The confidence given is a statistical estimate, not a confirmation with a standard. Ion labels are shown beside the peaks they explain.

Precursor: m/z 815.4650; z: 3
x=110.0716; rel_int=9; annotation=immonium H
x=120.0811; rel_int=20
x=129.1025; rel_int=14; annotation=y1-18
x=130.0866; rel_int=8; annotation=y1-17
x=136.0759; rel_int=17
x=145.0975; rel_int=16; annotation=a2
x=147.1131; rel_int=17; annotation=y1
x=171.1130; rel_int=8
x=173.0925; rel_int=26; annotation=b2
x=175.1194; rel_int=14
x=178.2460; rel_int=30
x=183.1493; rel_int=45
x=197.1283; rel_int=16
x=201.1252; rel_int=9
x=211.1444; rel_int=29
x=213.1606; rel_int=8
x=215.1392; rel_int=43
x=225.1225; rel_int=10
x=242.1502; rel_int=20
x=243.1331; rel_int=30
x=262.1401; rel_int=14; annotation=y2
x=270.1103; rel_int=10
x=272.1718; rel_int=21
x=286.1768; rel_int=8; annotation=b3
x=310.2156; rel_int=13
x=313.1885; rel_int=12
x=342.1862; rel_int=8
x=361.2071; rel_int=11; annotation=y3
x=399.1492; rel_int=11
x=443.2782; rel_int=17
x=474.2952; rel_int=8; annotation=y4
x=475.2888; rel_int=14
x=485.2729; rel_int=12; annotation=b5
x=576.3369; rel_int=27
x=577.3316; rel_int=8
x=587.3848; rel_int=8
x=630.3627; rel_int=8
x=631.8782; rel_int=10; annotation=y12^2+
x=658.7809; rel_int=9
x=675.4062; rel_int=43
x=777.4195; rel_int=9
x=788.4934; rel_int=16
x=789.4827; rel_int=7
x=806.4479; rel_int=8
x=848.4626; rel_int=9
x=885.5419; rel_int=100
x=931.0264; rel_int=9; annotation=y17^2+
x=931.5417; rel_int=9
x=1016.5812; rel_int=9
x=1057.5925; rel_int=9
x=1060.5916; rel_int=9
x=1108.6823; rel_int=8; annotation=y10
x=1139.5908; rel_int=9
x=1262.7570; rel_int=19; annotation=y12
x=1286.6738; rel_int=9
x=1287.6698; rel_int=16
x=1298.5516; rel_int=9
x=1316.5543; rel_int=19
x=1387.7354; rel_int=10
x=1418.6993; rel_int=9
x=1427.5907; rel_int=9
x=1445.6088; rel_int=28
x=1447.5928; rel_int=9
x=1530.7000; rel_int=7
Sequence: TALQAVLELENPGHTALVLLVDK
Certainty: 99%
Modified residues: none
Chemical formula: C110H186N28O34
Calculated mass: 2443.3686 Da
Error: +1.9 ppm
Cleavages seen: 10 of 22
Order taken from the database: T1-A2, Q4-A5, L7-N11, P12-G13, H14-L19

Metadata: The specimen is from Moorella thermoacetica ATCC 39073. Recorded for this sample: strain: ATCC 39073. The peptides come from proteins digested with trypsin. For these measurements the instrument was Orbitrap Fusion Lumos and fragmentation was done by HCD.